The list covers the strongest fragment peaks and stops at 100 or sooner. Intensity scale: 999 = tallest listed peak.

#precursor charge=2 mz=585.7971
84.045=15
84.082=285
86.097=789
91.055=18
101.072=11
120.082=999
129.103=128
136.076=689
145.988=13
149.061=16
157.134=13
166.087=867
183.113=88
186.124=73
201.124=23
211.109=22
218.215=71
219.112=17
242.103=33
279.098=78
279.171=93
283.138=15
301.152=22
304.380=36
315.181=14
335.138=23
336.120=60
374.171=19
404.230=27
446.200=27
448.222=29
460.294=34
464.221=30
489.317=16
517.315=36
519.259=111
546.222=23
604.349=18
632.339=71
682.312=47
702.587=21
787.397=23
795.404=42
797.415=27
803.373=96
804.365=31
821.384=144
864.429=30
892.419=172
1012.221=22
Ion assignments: 84.045: a1, 84.082: imm(K-NH3), 86.097: imm(L/I), 101.072: imm(Q), 120.082: imm(F), 136.076: imm(Y), 166.087: y1, 183.113: a2, 186.124: internal GK, 211.109: b2, 219.112: internal FA, 279.098: internal YD, 279.171: y2, 301.152: internal DGK, 336.120: internal YDG, 374.171: b3, 404.230: internal GKFA, 448.222: internal DGKF, 460.294: internal KFAI, 546.222: b5, 797.415: y7, 803.373: b7-H2O, 804.365: b7-NH3, 821.384: b7, 864.429: a8, 892.419: b8
First choice: [Gln->pyro-Glu]-QVYDGKFAIF
How sure: firm, 99%
Elemental formula: C58H79N11O15; Monoisotopic mass: 1169.5757 Da; Precursor mass error: +3.4 ppm; Backbone bonds with an ion: 6 of 9; Source protein: Receptor tyrosine-protein kinase erbB-3 (ERBB3, P21860)

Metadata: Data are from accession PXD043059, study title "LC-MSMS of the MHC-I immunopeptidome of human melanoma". The sample was sourced from Homo sapiens. Sample conditions: extract: MHC class I immunoprecipitated peptides. Digestion: none; peptides measured without protease treatment. Analysis was carried out on orbitrap.